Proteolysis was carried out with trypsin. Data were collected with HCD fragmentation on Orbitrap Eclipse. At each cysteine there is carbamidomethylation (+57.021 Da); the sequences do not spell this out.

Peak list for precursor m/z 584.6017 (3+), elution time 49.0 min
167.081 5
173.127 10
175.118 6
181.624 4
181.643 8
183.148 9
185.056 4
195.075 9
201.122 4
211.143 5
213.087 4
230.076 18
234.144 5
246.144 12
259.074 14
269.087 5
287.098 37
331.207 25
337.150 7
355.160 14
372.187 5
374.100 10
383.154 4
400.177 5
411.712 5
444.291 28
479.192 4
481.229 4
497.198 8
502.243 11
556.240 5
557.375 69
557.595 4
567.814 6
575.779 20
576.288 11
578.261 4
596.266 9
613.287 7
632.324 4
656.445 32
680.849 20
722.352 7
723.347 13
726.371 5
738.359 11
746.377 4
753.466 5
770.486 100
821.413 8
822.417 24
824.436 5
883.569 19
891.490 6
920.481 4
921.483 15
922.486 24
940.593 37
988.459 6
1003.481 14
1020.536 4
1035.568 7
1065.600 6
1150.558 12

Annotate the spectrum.
234.144 = y2+ +SK; 746.377 = y6+; 1003.481 = y9+ +GEA; 502.243 = y9++; 1150.558 = y10+ +F; 575.779 = y10++; 632.324 = y11++ +I; 680.849 = y12++ +P; 738.359 = y13++ +D; 213.087 = b2-CH4SO+; 259.074 = b2-H2O+; 374.100 = b3-H2O+

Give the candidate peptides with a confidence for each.
EM(ox)DPIFGEAHDFLSK (prob. 99%)